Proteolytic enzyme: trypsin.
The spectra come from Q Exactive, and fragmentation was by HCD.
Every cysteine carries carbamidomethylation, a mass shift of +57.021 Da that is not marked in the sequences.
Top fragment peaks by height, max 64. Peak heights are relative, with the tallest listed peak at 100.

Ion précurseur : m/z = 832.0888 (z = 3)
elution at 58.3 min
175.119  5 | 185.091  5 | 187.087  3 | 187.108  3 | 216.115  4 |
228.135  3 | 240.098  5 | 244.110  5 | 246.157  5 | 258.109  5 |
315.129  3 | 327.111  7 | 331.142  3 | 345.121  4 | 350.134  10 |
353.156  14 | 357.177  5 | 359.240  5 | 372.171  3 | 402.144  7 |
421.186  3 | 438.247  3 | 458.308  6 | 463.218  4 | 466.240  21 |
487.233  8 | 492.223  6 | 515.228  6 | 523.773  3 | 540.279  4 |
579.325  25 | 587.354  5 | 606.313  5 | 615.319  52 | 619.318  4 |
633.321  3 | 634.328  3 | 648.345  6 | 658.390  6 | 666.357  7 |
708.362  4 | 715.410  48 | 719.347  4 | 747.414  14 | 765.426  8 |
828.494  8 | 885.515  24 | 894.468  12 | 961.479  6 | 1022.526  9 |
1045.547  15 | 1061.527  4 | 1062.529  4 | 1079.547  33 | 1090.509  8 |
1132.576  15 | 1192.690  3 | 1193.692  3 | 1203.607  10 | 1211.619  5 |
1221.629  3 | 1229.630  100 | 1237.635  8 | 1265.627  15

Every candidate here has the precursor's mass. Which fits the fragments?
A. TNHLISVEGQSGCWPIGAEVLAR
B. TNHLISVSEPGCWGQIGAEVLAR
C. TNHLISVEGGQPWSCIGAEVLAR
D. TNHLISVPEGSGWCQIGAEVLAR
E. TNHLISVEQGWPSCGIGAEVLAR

(E)

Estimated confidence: confident
Annotation:
y(1): 175.119
y(2): 246.157
y(3): 359.240
y(4): 458.308
y(5): 587.354
y(6): 658.390
y(7): 715.410
y(8): 828.494
y(9): 885.515
y(10): 1045.547
y(11): 1132.576
y(12): 1229.630
y(12)++: 615.319
y(13)++: 708.362
b(3): 353.156
b(4): 466.240
b(5): 579.325
b(6): 666.357
b(7): 765.426
b(8): 894.468
b(9): 1022.526
b(10): 1079.547
b(10)++: 540.279
b(11): 1265.627
b(11)++: 633.321
y(12)-H2O: 1211.619
y(12)-H2O++: 606.313
b(6)-H2O: 648.345
b(7)-H2O: 747.414
b(10)-NH3: 1062.529
a(4): 438.247
a(11): 1237.635
PS internal: 185.091
SV internal: 187.108
GW-CO internal: 216.115
GIG internal: 228.135
EQ-H2O internal: 240.098
GW internal: 244.110
EQ internal: 258.109
EQG internal: 315.129
PSC-H2O internal: 327.111
CGI internal: 331.142
PSC internal: 345.121
VEQ internal: 357.177
PSCG internal: 402.144
PSCGI internal: 515.228